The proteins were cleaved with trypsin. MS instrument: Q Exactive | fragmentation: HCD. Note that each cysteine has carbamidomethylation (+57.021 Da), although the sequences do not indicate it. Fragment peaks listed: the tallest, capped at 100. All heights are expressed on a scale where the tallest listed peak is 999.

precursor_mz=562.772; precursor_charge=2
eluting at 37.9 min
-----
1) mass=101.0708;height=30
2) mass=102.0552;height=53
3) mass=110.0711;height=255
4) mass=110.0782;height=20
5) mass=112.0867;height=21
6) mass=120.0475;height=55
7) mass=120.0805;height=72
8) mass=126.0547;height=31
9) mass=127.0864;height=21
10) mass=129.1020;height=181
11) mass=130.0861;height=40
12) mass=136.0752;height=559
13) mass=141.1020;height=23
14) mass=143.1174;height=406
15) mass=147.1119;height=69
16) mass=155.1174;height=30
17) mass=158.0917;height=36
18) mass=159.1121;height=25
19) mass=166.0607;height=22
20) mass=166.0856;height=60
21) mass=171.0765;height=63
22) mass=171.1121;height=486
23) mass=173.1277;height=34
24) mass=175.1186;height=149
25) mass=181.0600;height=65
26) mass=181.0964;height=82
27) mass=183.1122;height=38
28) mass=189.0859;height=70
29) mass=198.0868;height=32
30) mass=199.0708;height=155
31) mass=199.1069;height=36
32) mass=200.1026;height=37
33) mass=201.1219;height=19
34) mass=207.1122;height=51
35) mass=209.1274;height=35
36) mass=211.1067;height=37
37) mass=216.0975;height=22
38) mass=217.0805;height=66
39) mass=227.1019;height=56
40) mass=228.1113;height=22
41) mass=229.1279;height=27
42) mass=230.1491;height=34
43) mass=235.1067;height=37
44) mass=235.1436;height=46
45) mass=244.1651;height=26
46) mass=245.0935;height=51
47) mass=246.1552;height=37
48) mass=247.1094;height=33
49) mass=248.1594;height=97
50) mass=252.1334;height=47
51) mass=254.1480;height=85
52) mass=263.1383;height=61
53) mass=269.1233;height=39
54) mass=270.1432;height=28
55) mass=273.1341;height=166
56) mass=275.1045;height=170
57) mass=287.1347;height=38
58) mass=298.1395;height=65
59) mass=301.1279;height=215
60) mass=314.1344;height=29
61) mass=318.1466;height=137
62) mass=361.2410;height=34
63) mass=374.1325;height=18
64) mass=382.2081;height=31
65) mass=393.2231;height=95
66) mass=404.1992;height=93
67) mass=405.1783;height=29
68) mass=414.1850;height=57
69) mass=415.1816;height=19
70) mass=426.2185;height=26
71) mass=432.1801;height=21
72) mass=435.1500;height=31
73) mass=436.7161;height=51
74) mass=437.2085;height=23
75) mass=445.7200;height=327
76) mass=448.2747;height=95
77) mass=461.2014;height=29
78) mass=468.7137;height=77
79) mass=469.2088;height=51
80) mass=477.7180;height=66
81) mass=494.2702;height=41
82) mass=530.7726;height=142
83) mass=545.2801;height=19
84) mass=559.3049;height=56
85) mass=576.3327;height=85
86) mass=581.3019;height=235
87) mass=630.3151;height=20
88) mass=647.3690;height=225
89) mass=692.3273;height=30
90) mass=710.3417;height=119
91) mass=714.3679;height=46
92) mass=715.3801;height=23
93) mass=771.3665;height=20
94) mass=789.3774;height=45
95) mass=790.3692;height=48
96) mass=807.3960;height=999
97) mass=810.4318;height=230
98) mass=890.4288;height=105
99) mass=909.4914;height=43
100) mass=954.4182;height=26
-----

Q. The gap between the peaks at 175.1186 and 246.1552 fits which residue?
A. Observed difference: 71.0366. Matching residue: alanine (A). Residue mass: 71.0371.

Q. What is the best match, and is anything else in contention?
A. AVM(ox)PESTFAR - near certain, 99%

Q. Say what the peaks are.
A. 102.06 [immonium E], 112.09 [immonium R-NH3], 120.08 [immonium F], 143.12 [a2], 158.09 [y1-NH3], 171.11 [b2], 175.12 [y1], 229.13 [y2-NH3], 246.16 [y2], 254.15 [b3-CH4SO], 314.13 [internal-PES], 318.15 [b3], 393.22 [y3], 404.20 [y7(2+)], 415.18 [internal-PEST], 445.72 [y8-CH4SO(2+)], 468.71 [y8-H2O(2+)], 469.21 [y8-NH3(2+)], 477.72 [y8(2+)], 494.27 [y4], 530.77 [prec-CH4SO(2+)], 581.30 [y5], 692.33 [y6-H2O], 710.34 [y6], 790.37 [y7-NH3], 807.40 [y7], 890.43 [y8-CH4SO]

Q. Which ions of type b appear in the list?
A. b2 and b3.